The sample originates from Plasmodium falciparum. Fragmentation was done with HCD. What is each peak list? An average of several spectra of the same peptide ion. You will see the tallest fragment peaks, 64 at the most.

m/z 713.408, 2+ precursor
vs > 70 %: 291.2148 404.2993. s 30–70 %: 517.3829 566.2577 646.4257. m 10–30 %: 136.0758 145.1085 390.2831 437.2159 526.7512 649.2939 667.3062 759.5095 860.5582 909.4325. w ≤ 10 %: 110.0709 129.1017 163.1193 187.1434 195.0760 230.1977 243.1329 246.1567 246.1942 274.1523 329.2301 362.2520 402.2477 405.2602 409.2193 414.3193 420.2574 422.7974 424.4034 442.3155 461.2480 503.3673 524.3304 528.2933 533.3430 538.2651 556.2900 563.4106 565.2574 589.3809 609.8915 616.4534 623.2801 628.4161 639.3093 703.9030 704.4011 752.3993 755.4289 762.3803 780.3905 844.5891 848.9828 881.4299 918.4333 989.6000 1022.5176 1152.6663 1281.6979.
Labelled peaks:
291.2148 → y1
404.2993 → y2
517.3829 → y3
566.2577 → b3
646.4257 → y4
649.2939 → b4-H2O
145.1085 → intact tag
909.4325 → b6
667.3062 → b4
136.0758 → imm(Y)
860.5582 → y6
759.5095 → y5
437.2159 → b2
704.4011 → parent-H2O(2+)
780.3905 → b5
409.2193 → a2
628.4161 → y4-H2O
246.1567 → a1
538.2651 → a3
762.3803 → b5-H2O
989.6000 → y7
274.1523 → b1
1152.6663 → y8
752.3993 → a5
1022.5176 → b7
881.4299 → a6
243.1329 → internal LE
639.3093 → a4
Best match: [iTRAQ4plex]-EYETLEILK[iTRAQ4plex] 99%
Formula: C60[13C]6H108N12[15N]2O20 | Theoretical neutral mass: 1424.8006 Da